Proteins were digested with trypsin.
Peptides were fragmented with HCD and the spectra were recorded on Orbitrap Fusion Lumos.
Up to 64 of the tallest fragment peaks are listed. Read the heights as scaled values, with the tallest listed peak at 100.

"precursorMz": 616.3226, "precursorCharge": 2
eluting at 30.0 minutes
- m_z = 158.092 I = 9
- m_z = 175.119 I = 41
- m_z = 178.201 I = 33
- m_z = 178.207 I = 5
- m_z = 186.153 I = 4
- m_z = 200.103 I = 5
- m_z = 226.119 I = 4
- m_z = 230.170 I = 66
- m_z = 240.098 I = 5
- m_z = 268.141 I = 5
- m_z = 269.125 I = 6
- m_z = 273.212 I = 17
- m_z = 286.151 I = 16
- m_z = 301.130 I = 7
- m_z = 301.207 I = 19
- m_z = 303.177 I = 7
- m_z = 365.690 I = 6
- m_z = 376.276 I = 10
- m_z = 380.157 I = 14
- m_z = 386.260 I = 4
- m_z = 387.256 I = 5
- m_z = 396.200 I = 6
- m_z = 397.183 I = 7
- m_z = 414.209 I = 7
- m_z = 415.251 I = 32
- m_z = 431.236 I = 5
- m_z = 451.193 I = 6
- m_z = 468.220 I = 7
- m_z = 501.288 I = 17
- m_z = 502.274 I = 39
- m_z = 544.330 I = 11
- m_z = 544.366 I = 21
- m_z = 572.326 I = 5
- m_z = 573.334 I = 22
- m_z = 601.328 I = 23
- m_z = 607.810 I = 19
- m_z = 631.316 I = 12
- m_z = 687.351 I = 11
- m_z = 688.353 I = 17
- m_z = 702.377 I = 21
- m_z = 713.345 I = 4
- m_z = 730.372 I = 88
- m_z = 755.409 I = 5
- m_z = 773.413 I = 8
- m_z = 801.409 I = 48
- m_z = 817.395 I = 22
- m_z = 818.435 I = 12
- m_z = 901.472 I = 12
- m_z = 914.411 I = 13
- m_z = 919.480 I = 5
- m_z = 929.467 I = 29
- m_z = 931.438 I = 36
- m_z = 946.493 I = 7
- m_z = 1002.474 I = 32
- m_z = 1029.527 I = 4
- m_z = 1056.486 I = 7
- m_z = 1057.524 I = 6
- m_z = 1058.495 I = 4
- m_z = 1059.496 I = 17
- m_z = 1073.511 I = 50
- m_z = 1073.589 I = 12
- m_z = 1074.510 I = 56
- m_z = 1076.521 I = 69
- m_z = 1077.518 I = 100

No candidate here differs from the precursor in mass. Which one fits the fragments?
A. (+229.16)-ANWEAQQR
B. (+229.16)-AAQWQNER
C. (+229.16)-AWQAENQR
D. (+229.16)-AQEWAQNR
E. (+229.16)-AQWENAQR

A
Totals of matched b and y ions: 14 for A, 4 for B, 6 for C, 4 for D and 6 for E.

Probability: 0.99
Fragment annotation:
y1 +R	175.119
y2 +Q	303.177
y3 +Q	431.236
y4 +A	502.274
y5 +E	631.316
y6 +W	817.395
y7 +N	931.438
b1 +(+229.16)-A	301.207
b2 +N	415.251
b3 +W	601.328
b4 +E	730.372
b5 +A	801.409
b6 +Q	929.467
b7 +Q	1057.524
y1-17	158.092
y2-17	286.151
y3-17	414.209
y7-17	914.411
b4-17	713.345
a1	273.212
a2	387.256
a3	573.334
a4	702.377
a5	773.413
a6	901.472
a7	1029.527
precursor-17^2+	607.810
internal-AQ	200.103
internal-NW	301.130
whole tag	230.170